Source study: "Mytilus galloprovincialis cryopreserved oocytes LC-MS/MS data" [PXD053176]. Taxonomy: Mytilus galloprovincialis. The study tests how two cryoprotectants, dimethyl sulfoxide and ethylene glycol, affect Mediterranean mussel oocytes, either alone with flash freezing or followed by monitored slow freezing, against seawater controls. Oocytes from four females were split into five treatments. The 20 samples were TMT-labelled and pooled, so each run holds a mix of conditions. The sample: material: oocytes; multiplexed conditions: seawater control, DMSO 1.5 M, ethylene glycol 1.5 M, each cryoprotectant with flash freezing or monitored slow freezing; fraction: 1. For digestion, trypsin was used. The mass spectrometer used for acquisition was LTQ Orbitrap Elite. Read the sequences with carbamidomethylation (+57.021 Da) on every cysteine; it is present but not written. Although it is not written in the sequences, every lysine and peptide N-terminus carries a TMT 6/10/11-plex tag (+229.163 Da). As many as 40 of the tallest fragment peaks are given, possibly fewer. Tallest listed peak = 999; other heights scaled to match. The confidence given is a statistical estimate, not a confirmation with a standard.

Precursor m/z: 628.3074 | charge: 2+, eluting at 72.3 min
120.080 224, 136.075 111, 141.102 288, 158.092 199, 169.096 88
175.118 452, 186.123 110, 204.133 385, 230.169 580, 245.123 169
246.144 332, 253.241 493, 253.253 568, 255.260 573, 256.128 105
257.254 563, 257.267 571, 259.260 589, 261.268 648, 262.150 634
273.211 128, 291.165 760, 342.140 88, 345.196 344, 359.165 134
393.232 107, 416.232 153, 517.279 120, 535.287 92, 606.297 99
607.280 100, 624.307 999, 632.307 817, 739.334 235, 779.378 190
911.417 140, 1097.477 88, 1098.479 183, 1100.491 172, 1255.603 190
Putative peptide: DATN[Deamidated]FTNSR
Assignment confidence: 0.99
Precursor error: -3.3 ppm; Share of listed intensity explained: 45%; Protein match: Dolichyl-diphosphooligosaccharide--protein glycosyltransferase subunit 1 (MGAL_10B066712, A0A8B6DCU4); Position in protein: 204-212; Organism: Mytilus galloprovincialis
Interpreted peaks: 120.080: imm. F; 158.092: y1-NH3; 175.118: y1; 230.169: tag ion; 245.123: y2-NH3; 262.150: y2; 345.196: b1; 359.165: y3-NH3; 416.232: b2; 517.279: b3; 606.297: y5-H2O; 607.280: y5-NH3; 624.307: y5; 632.307: b4; 739.334: y6; 779.378: b5; 911.417: y8; 1255.603: precursor